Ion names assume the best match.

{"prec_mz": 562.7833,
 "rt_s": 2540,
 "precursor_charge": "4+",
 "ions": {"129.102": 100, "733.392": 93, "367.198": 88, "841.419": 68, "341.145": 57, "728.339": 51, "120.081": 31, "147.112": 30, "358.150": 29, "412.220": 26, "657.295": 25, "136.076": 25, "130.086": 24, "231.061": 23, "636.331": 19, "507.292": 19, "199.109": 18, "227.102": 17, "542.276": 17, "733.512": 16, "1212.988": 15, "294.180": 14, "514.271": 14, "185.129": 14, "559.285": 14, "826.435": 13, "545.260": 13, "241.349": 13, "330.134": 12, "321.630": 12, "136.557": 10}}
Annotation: 147.112 y1 +K, 294.180 y2 +F, 507.292 y4 +NV, 636.331 y5 +E, 733.392 y6 +P, 367.198 y6 2+, 358.150 b3 +YGH, 542.276 b5 +AL, 657.295 b6 +D, 728.339 b7 +A, 841.419 b8 +L, 129.102 y1-H2O, 130.086 y1-NH3, 185.129 internal-AL, 199.109 internal-PE-CO, 227.102 internal-PE, 341.145 internal-NPE, 120.081 imm(F), 136.076 imm(Y)
Rank 1: YGHALDALKEATMNPENVFK (prob. 99%)
Modified residues: none
Precursor error: +2.1 ppm
Matched intensity: 80%
Source protein: Eukaryotic translation initiation factor 2 subunit 1 (eIF2alpha, Q8IBH7)
Protein's organism: Plasmodium falciparum
Precursor neutral mass: 2247.104 Da
Order taken from the database: Y1-H3, A4-L5, K9-N14, N17-V18

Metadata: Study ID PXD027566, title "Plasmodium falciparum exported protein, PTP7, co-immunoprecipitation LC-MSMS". Species: Plasmodium falciparum 3D7. The study characterises PTP7 (PF3D7_0301700), an exported Plasmodium falciparum protein at the Maurer's clefts involved in trafficking the virulence protein EMP1 to the red blood cell surface. GFP-tagged PTP7 was immunoprecipitated from infected red blood cell lysates with GFP-Trap and co-purifying proteins were identified by LC-MS/MS. Conditions of this sample: material: infected red blood cells, mid-trophozoite stage; genotype: PTP7-GFP endogenous tag; treatment: GFP-Trap pull-down of PTP7-GFP; time: mid-trophozoite stage; medium: RPMI 1640 with human serum and AlbuMAX II, human red blood cells; extract: co-immunoprecipitation eluate (GFP-Trap). Digestion was done with trypsin. Tandem mass spectra were obtained on Q Exactive HF.